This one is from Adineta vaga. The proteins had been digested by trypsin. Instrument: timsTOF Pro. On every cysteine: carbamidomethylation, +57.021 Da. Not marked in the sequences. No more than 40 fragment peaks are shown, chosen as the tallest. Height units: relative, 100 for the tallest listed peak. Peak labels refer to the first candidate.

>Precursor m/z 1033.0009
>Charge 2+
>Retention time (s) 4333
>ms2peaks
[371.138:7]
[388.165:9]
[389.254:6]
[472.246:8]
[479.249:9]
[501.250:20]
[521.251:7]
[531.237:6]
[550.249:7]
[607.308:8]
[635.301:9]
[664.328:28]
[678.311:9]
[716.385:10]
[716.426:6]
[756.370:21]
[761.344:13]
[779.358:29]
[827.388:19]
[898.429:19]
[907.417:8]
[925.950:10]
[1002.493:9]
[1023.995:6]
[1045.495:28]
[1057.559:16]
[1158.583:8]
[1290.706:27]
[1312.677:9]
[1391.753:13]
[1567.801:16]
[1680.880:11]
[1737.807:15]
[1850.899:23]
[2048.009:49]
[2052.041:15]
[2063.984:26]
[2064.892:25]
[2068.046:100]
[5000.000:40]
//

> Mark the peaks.
479.249 is y5; 607.308 is y6 +Q; 664.328 is y7 +G; 827.388 is y8 +Y; 898.429 is y9 +A; 1045.495 is y10 +F; 1158.583 is y11 +I; 1737.807 is y17; 1850.899 is y18 +L; 925.950 is y18++; 472.246 is b5; 635.301 is b6 +Y; 907.417 is b9 +NGT; 1002.493 is b10-H2O; 1023.995 is precursor-H2O++

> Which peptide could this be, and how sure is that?
DVLSGYNGTIFAYGQTSSGK, very high

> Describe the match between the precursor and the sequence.
That is an error of +3.5 ppm, since the calculated m/z is 1032.9973.

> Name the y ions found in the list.
y5, y6, y7, y8, y9, y10, y11, y17 and y18.

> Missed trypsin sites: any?
Missed cleavages: none.

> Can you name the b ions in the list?
b5, b6 and b9.